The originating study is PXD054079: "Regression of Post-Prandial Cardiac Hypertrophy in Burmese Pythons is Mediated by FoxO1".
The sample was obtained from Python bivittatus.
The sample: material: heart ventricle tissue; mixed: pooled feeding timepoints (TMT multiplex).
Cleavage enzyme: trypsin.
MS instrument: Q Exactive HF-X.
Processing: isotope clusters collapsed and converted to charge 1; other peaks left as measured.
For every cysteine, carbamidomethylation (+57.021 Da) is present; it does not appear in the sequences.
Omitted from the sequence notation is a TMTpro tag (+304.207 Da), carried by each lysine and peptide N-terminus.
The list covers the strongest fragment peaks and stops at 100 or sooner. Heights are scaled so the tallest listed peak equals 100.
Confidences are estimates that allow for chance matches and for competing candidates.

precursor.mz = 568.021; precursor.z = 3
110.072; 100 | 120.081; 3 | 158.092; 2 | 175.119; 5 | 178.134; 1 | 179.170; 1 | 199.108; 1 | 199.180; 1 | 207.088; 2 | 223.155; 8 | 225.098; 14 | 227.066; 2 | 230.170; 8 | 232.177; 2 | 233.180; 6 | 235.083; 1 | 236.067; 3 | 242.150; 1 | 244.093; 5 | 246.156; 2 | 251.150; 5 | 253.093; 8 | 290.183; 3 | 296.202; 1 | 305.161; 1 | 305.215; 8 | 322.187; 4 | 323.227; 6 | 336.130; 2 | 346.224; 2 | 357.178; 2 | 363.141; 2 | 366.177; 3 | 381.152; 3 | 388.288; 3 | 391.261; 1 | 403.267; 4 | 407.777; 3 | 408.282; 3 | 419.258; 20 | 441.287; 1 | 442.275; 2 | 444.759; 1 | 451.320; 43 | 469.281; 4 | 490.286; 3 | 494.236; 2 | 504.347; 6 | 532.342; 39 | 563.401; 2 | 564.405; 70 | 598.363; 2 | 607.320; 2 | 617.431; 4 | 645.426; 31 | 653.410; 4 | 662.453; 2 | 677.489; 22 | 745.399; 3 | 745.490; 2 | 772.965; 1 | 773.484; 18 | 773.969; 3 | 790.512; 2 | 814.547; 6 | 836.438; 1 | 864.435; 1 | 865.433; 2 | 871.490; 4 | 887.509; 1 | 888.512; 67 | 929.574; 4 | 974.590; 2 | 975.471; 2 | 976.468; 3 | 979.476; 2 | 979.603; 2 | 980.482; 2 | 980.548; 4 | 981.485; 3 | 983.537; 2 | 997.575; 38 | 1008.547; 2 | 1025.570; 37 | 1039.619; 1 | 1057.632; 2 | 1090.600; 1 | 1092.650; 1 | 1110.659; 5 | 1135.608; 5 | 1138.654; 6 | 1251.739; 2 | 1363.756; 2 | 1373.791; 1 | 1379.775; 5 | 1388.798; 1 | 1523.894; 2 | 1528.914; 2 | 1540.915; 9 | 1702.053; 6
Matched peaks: 451.320 y1 +K | 564.405 y2 +I | 677.489 y3 +I | 814.547 y4 +H | 407.777 y4 2+ | 929.574 y5 +D | 1057.632 y6 +Q | 419.258 b1 +N | 532.342 b2 +L | 645.426 b3 +L | 773.484 b4 +Q | 888.512 b5 +D | 1025.570 b6 +H | 1138.654 b7 +I | 1251.739 b8 +I | 1039.619 y6-H2O | 871.490 b5-NH3 | 1008.547 b6-NH3 | 391.261 a1 | 504.347 a2 | 617.431 a3 | 745.490 a4 | 997.575 a6 | 1110.659 a7 | 1702.053 parent | 223.155 HI-CO internal | 225.098 DH-CO internal | 242.150 LQ internal | 244.093 QD internal | 251.150 HI internal | 253.093 DH internal | 357.178 LQD internal | 366.177 DHI internal | 381.152 QDH internal | 494.236 LQDH internal | 110.072 immonium H | 305.215 intact tag
Match: NLLQDHIIK
Posterior probability: 99%
Alternatives: none found
Mods: only the fixed ones
Explained intensity: 79%